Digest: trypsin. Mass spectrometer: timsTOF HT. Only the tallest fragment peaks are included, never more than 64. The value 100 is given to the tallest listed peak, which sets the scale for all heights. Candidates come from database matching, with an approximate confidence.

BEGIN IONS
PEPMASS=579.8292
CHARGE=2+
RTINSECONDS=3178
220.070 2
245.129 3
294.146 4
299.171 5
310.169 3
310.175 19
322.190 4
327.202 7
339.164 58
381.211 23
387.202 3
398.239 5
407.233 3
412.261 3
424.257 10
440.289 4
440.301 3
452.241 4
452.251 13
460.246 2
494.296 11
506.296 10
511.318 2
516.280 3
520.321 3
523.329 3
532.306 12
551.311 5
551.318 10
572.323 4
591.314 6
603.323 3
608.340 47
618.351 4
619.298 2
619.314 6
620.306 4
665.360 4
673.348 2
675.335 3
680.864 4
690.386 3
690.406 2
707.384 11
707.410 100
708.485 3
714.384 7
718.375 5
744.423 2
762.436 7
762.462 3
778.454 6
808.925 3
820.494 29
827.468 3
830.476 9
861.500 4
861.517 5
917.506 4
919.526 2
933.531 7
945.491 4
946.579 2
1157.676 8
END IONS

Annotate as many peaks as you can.
707.410	y6
339.164	b3
608.340	y5
820.494	y7
381.211	y3
310.175	y2
452.251	b4
494.296	y4
424.257	a4
551.318	b5
327.202	int NLV
778.454	b7
591.314	y5-NH3
299.171	int NIA
398.239	int VNIA
665.360	b6
917.506	y8-NH3
440.289	int INLV
690.386	y6-NH3

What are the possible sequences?
1. (pyro)-QINLVNIAYK [0.99]

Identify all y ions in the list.
y2, y3, y4, y5, y6 and y7.